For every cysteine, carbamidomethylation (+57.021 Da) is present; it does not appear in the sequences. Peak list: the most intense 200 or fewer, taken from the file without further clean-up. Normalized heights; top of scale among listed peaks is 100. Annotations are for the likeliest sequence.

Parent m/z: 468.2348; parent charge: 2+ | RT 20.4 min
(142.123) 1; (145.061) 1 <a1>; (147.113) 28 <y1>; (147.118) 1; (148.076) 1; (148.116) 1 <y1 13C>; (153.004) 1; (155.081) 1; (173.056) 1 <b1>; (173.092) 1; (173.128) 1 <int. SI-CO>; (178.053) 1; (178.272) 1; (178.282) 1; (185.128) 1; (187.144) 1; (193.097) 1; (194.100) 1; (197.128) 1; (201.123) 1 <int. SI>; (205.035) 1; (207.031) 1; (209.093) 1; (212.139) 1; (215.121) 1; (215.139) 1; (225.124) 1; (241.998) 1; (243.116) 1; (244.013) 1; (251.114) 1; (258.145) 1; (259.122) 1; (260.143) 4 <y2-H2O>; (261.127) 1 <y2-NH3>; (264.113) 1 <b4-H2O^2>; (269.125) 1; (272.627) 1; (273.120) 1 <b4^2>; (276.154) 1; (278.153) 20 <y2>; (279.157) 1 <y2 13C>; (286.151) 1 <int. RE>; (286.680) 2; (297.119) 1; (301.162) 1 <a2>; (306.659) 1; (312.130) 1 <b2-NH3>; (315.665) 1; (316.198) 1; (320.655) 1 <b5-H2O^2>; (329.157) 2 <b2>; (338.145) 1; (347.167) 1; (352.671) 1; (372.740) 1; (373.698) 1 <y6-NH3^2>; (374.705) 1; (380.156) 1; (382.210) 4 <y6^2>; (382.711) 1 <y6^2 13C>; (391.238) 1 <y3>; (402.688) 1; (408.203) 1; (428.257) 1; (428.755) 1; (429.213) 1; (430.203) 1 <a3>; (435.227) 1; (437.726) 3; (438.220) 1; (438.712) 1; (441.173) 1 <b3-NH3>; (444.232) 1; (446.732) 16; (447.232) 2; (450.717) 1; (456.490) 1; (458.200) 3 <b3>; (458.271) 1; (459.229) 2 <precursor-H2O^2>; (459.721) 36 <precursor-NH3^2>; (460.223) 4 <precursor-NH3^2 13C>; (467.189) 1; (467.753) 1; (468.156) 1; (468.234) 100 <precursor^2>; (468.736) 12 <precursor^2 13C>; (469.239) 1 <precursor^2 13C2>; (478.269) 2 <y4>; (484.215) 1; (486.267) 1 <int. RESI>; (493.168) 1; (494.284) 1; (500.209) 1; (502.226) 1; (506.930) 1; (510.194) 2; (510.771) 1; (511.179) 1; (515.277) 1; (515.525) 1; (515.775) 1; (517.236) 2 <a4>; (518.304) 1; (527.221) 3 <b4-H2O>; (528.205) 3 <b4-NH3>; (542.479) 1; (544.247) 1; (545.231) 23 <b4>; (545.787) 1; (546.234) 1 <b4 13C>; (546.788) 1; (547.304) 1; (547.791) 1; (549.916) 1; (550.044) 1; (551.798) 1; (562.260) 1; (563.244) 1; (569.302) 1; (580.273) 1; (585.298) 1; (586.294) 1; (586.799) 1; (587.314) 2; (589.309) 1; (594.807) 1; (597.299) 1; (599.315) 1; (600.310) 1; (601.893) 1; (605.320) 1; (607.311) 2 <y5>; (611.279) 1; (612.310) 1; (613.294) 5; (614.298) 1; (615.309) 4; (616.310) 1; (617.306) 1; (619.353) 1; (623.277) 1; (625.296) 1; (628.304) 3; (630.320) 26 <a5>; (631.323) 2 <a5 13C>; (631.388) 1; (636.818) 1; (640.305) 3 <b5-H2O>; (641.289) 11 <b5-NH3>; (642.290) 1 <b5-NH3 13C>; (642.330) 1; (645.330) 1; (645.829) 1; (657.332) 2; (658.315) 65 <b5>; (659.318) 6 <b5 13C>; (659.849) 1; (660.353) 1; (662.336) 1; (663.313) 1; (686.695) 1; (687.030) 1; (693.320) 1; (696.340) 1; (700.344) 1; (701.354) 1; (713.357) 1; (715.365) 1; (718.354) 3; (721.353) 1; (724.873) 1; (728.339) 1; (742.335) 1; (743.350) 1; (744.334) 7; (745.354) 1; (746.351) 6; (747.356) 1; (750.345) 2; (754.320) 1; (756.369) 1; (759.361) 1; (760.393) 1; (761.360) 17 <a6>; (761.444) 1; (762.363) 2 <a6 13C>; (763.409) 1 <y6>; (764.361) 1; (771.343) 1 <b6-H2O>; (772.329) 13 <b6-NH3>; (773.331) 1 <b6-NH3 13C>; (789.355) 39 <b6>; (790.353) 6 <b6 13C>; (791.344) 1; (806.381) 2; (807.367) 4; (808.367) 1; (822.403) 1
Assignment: [Carbamyl]-ERESIMK
Probability correct: 0.85
Other possibilities: nothing close
PTMs: carbamylation on the N-terminus | Bond coverage: 6 of 6 | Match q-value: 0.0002 | Neutral mass: 934.455 Da

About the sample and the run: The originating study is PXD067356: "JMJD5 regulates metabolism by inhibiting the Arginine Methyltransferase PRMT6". The study covers Homo sapiens and Mus musculus. Recorded for this sample: genotype: JMJD5 wild type. The proteins underwent trypsin digestion. Measured on Orbitrap Fusion Lumos (HCD).